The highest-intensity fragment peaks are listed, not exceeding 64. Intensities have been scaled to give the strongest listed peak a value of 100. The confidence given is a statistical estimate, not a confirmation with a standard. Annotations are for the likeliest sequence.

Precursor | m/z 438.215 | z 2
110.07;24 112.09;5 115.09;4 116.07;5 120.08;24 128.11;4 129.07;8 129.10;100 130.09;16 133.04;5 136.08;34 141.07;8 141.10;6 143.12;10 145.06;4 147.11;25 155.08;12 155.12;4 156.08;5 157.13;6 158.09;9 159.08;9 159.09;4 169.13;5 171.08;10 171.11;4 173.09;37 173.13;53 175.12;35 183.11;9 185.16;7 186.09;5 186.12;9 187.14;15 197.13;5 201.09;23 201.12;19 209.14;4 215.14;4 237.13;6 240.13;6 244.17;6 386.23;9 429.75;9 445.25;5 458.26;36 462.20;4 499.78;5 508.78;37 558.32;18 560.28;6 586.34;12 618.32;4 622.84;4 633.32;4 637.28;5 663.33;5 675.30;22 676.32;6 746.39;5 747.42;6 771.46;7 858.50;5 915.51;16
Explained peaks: 175.12 = y1+ +R, 445.25 = y4+ +NVG, 560.28 = y5+ +D, 675.30 = y6+ +D, 201.12 = b2+ +SL, 158.09 = y1-NH3+, 183.11 = b2-H2O+, 173.13 = a2+, 112.09 = Imm-R-NH3
What it could be:
1) SLDDNVGR	95%
Mods: none; Molecular formula: C34H58N12O15; Calculated monoisotopic mass: 874.4145 Da; Bonds covered: 4 of 7; Neutral mass: 874.415 Da

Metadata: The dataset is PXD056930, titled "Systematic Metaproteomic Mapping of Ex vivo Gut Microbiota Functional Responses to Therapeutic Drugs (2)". Sample conditions: organism: human gut metagenome; material: feces (ex vivo cultured gut microbiota). Digestion protease: trypsin. The measurements used Orbitrap Exploris 480 as the mass spectrometer and HCD for fragmentation.